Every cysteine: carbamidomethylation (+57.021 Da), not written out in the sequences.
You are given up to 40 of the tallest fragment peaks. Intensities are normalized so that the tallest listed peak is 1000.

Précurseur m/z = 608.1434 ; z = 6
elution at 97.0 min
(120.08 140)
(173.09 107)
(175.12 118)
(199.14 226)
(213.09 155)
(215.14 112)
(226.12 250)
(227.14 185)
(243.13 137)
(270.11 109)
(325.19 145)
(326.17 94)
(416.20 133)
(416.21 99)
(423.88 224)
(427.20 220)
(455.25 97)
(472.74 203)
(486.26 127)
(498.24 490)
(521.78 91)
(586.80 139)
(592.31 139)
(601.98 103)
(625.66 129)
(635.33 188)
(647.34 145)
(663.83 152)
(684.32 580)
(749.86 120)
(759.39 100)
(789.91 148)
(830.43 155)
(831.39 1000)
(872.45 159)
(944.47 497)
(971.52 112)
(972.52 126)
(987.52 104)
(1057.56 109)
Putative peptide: [Delta:H(2)C(2)]-VTVEHPDKLEEKFPQVAATGDGPDIIFWAHDR
Certainty: good, 85%
Mods: an acetaldehyde adduct on the N-terminus | Calculated mass: 3642.8107 Da | Error: +1.7 ppm | Share of listed intensity explained: 84% | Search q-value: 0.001 | Protein match: Maltose/maltodextrin-binding periplasmic protein (malE, P0AEX9) | Species: Escherichia coli | Residues the ladder does not order: V1-T2, V3-E4, P6-F13, P14-Q15, V16-A17, A18-T19, G20-D21, H30-D31
Peak annotations: 120.08 [immonium F], 173.09 [internal AT], 175.12 [y1], 199.14 [a2], 213.09 [internal PD], 215.14 [internal LE-CO], 226.12 [internal PQ], 227.14 [b2], 243.13 [internal LE], 270.11 [internal DGP], 325.19 [internal PQV], 326.17 [internal PDI], 416.20 [y6^2], 423.88 [y10^3], 427.20 [y3], 455.25 [b4], 472.74 [y7^2], 498.24 [y4], 586.80 [y9^2], 592.31 [b5], 601.98 [b15^3], 635.33 [y10^2], 663.83 [y11^2], 684.32 [y5], 749.86 [y13^2], 789.91 [b13^2], 831.39 [y6], 944.47 [y7], 987.52 [b17^2], 1057.56 [y8]

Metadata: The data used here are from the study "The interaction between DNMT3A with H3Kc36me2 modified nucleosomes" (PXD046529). Sample species: Homo sapiens. Cross-linking mass spectrometry of recombinant DNMT3A1 (residues 1-427) bound to H3Kc36me2-modified nucleosomes, to map the interfaces between the methyltransferase and the nucleosome. All runs come from one cross-linked complex and are repeat injections or replicates, with no condition groups. DNMT3A1(1-427):H3Kc36me2 nucleosome complex cross-linked with EDC/sulfo-NHS, high-MW SDS-PAGE bands excised, trypsin digested, StageTip desalted; EASY-Spray 50 cm C18 nanoLC, Orbitrap Fusion Lumos, DDA, HCD, high/high acquisition. Experimental condition: material: recombinant DNMT3A1 (1-427) in complex with H3Kc36me2 nucleosomes; treatment: EDC/sulfo-NHS cross-linking; extract: gel bands above DNMT3A1 1-427, tryptic digest. The protease used was trypsin. Run on Orbitrap Fusion Lumos.